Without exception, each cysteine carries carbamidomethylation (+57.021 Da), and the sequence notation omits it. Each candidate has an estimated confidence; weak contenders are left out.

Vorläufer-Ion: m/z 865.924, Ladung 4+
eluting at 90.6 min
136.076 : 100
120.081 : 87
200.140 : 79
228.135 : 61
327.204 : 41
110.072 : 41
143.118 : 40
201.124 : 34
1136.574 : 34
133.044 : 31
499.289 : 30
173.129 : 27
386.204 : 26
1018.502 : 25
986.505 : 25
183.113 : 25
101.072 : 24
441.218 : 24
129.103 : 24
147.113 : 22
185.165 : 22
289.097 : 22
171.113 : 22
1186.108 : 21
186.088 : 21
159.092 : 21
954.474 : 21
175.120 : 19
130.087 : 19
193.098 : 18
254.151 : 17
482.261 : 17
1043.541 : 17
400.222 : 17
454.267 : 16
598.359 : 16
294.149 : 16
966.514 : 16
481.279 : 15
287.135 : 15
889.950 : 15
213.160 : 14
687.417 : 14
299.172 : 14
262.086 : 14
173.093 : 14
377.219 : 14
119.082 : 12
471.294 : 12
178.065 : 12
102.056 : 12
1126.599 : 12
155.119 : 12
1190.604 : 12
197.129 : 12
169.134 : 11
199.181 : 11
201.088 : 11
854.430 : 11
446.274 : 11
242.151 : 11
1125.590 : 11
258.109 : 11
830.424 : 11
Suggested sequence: VTANIVFGYATCQGAEAFEIQHSGLANGIFM[+15.9949]K
Reliability: 90%
PTMs: oxidation on M31 | Molecular formula: C154H234N40O47S2 | Theoretical neutral mass: 3459.6591 Da | Bonds covered: 13 of 31 | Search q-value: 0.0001 | Protein match: Mucosa-associated lymphoid tissue lymphoma translocation protein 1 (MALT1, Q9UDY8) | Species: Homo sapiens | Measured neutral mass: 3459.667 Da | Order not shown by the fragments: V1-T2, A3-N4, F7-Q13, G14-A15, F18-Q21, H22-S23, G24-I29
Annotated peaks: y1 147.113, y2 294.149, y3 441.218, y9 966.514, y11 1190.604, y15++ 854.430, y16++ 889.950, y17++ 954.474, y19++ 1018.502, b2 201.124, b4 386.204, b5 499.289, b6 598.359, y1-H2O 129.103, y1-NH3 130.087, y3-CH4SO 377.219, y11-CH4SO 1126.599, y19-CH4SO++ 986.505, b2-H2O 183.113, b3-H2O 254.151, b5-H2O 481.279, b5-NH3 482.261, a2 173.129, a5 471.294, int. GL-CO 143.118, int. GL 171.113, int. TA 173.093, int. IV-CO 185.165, int. AN 186.088, int. NI-CO 200.140, int. AE 201.088, int. IV 213.160, int. NI 228.135, int. IQ 242.151, int. GAE 258.109, int. TC 262.086, int. TAN 287.135, int. CQ 289.097, int. ANI 299.172, int. NIV 327.204, int. TANI 400.222, imm Q 101.072, imm E 102.056, imm H 110.072, imm F 120.081, imm C(cam) 133.044, imm Y 136.076

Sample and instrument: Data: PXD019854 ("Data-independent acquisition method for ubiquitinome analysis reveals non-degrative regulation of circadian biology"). Source species: Homo sapiens. Recorded for this sample: strain: U2OS; material: cells; treatment: MG132 (proteasome inhibitor); dose: 10 µM; time: 4 h; medium: DMEM with 10% fetal bovine serum; extract: diGly (K-ε-GG) antibody enrichment; fraction: pool P1. Protease for the digest: trypsin. Mass spectrometer Q Exactive, fragmentation HCD.